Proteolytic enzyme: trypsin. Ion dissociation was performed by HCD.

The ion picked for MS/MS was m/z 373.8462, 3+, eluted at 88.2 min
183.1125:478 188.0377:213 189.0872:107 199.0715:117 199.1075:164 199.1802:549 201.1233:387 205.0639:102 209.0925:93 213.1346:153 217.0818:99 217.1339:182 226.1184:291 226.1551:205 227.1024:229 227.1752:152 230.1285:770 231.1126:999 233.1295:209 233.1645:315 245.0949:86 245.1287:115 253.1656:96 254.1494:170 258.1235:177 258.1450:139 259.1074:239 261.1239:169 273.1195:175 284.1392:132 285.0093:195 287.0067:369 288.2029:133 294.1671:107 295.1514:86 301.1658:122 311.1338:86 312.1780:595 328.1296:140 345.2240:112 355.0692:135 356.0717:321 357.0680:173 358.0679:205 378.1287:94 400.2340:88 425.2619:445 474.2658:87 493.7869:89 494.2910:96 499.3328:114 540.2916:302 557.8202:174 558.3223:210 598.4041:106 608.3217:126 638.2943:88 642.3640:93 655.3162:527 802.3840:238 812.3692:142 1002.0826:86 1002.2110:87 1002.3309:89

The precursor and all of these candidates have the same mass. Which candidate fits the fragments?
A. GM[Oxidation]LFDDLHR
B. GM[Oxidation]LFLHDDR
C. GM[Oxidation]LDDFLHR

Choice A, GM[Oxidation]LFDDLHR.

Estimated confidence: 0.99
Explained peaks:
ion	m/z
y2	312.1780
y5	655.3162
y3	425.2619
y4	540.2916
y6	802.3840
b3-CH4SO	254.1494
y3^2+	213.1346
y2-H2O	294.1671
b2	205.0639
y5-NH3	638.2943
y2-NH3	295.1514